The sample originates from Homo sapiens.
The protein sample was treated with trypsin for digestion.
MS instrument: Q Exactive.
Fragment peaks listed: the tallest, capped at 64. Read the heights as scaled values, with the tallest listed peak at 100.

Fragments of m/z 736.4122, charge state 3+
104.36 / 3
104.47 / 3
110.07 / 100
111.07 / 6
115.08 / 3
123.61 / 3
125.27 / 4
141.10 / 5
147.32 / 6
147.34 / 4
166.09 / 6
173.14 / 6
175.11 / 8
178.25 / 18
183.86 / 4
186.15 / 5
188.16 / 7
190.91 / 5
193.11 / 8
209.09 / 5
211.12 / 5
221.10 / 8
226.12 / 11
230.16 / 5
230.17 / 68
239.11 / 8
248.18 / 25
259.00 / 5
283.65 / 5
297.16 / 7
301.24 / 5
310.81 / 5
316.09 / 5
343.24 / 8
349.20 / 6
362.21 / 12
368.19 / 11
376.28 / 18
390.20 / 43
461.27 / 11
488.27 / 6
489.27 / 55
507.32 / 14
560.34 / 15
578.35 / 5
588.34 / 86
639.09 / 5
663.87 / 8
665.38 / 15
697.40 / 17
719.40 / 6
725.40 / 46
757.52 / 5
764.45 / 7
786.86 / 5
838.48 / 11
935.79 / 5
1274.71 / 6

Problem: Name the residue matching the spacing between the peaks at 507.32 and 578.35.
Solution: It works out to 71.03, which fits alanine (A) (residue mass 71.04).

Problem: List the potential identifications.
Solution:
1. (tmt)-C(cam)VVHIHTPAGAAVSAMK(tmt), firm, 99%

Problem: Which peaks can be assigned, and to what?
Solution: 376.28 -> y1; 507.32 -> y2; 578.35 -> y3; 665.38 -> y4; 764.45 -> y5; 390.20 -> b1; 489.27 -> b2; 588.34 -> b3; 725.40 -> b4; 838.48 -> b5; 488.27 -> b6²⁺; 362.21 -> a1; 461.27 -> a2; 560.34 -> a3; 697.40 -> a4; 211.12 -> internal HT-CO; 221.10 -> internal HT-H2O; 226.12 -> internal PAG; 239.11 -> internal HT; 297.16 -> internal PAGA; 368.19 -> internal PAGAA; 110.07 -> Imm-H; 230.17 -> cleaved tag

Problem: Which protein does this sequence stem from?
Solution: Alpha-adducin (ADD1, P35611), residues 236 to 252.

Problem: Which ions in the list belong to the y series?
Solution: y1, y2, y3, y4 and y5.

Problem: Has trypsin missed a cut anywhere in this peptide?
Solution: No, none.

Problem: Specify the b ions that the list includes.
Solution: b1, b2, b3, b4, b5 and b6.